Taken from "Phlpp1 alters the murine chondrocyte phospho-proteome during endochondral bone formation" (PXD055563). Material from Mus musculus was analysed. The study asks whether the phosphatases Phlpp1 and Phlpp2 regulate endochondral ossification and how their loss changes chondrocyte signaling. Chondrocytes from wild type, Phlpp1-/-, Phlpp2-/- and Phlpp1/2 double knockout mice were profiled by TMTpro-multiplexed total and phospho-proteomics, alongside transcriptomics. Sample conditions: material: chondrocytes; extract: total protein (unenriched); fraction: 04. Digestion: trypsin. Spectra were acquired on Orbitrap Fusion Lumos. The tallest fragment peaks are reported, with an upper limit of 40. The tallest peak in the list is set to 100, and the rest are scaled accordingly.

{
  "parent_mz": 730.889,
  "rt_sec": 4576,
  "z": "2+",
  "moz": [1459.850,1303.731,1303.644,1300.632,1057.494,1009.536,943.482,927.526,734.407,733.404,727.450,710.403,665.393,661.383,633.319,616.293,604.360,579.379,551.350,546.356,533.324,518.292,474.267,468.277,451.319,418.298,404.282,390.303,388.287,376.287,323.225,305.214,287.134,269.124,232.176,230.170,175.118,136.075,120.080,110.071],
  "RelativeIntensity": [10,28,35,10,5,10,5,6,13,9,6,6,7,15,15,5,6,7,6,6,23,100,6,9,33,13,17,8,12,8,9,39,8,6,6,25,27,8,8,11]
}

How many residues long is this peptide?
9 residues long.

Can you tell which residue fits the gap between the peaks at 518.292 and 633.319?
Spacing 115.027 -> asparagine (N) with deamidation, residue mass 115.027.

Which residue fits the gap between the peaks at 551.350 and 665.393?
The observed gap, 114.043, agrees with the residue mass of asparagine (N), 114.043.

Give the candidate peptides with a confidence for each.
[+304.2071]-VFNYN[+0.9840]TLER
Chance of being right: 99%

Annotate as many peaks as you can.
518.292 = y4, 305.214 = tag ion, 175.118 = y1, 404.282 = b1, 633.319 = y5, 376.287 = a1, 287.134 = y2-NH3, 120.080 = imm F, 136.075 = imm Y, 665.393 = b3, 551.350 = b2, 616.293 = y5-NH3, 1057.494 = y8, 943.482 = b5

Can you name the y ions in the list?
y1, y4, y5 and y8.

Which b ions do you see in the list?
b1, b2, b3 and b5.

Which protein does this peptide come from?
Coatomer subunit beta' (Copb2, O55029), residues 83 to 91.

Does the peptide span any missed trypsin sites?
No missed sites.